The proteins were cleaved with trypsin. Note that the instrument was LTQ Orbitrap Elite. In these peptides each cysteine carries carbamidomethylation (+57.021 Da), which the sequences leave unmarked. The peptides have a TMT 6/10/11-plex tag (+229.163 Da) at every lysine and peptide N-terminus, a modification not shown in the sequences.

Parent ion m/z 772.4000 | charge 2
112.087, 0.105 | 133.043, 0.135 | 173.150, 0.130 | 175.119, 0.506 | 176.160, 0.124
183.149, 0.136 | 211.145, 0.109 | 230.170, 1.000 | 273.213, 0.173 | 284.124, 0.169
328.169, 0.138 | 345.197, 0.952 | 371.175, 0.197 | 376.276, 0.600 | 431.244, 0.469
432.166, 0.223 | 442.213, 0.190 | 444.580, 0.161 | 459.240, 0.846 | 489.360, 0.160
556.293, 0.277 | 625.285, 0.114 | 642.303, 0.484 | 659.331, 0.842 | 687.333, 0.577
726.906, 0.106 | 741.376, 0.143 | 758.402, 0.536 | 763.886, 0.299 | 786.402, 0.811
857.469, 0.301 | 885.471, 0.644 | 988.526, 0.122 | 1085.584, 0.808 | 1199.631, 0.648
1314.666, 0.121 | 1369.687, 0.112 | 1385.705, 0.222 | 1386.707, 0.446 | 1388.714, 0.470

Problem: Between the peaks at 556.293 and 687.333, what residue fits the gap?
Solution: Delta = 131.040; match: methionine (M) (residue mass 131.040).

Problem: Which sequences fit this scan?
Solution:
* DNPMVVPLCNR (99%)

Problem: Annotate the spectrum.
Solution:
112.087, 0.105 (imm. R-NH3) | 133.043, 0.135 (imm. C(cam)) | 173.150, 0.130 (unknown) | 175.119, 0.506 (y1) | 176.160, 0.124 (unknown)
183.149, 0.136 (internal PL-CO) | 211.145, 0.109 (internal PL) | 230.170, 1.000 (intact tag) | 273.213, 0.173 (unknown) | 284.124, 0.169 (unknown)
328.169, 0.138 (internal PMV) | 345.197, 0.952 (b1) | 371.175, 0.197 (internal PLC) | 376.276, 0.600 (unknown) | 431.244, 0.469 (a2)
432.166, 0.223 (y3-NH3) | 442.213, 0.190 (b2-NH3) | 444.580, 0.161 (unknown) | 459.240, 0.846 (b2) | 489.360, 0.160 (unknown)
556.293, 0.277 (b3) | 625.285, 0.114 (unknown) | 642.303, 0.484 (y5-NH3) | 659.331, 0.842 (y5) | 687.333, 0.577 (b4)
726.906, 0.106 (unknown) | 741.376, 0.143 (y6-NH3) | 758.402, 0.536 (y6) | 763.886, 0.299 (precursor-NH3^2) | 786.402, 0.811 (b5)
857.469, 0.301 (y7) | 885.471, 0.644 (b6) | 988.526, 0.122 (unknown) | 1085.584, 0.808 (unknown) | 1199.631, 0.648 (unknown)
1314.666, 0.121 (unknown) | 1369.687, 0.112 (b10) | 1385.705, 0.222 (unknown) | 1386.707, 0.446 (unknown) | 1388.714, 0.470 (unknown)

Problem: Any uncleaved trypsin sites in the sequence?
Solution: No, none.